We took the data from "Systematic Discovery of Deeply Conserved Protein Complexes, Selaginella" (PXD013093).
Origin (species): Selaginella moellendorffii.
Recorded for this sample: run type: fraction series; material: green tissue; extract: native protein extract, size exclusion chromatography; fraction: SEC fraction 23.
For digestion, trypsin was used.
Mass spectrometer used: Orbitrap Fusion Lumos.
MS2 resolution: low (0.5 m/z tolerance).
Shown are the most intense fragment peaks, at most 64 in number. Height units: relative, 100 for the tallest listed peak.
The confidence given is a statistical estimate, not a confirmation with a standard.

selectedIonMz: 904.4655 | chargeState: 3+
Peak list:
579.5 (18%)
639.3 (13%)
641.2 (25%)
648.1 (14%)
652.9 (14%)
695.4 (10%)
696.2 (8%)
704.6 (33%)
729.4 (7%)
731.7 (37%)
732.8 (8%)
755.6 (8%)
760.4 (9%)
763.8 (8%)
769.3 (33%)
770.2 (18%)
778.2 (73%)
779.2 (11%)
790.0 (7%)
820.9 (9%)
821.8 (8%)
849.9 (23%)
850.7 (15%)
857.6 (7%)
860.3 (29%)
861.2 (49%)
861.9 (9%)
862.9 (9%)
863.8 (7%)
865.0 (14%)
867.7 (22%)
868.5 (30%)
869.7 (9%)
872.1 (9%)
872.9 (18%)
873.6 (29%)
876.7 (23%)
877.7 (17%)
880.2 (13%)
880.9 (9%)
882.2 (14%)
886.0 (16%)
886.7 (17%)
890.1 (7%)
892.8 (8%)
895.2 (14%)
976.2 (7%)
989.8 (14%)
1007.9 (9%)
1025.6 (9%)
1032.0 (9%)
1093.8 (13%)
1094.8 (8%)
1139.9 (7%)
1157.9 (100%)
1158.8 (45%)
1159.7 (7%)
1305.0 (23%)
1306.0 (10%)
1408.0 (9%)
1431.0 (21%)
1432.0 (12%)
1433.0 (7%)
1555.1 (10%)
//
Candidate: RLYQM(ox)QSNGSLLFPAINVNDSVTK
Match confidence: 90%
Modifications: oxidation on M5
Calculated mass: 2710.3749 Da
Mass error: -0.1 ppm
Explained intensity: 39%
Cleavages seen: 6 of 23
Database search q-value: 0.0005
Source protein: Adenosylhomocysteinase (SELMODRAFT_158886, D8SW83)
Location: 212-235
Organism: Selaginella moellendorffii
Precursor neutral mass: 2710.375 Da
Interpreted peaks:
579.5	y11++
648.1	b11++
652.9	y12++
704.6	b12++
769.3	b13-H2O++
778.2	b13++
876.7	y8
895.2	y17++
989.8	y9
1157.9	y11
1158.8	y11 13C
1305.0	y12
1306.0	y12 13C
1408.0	b12
1555.1	b13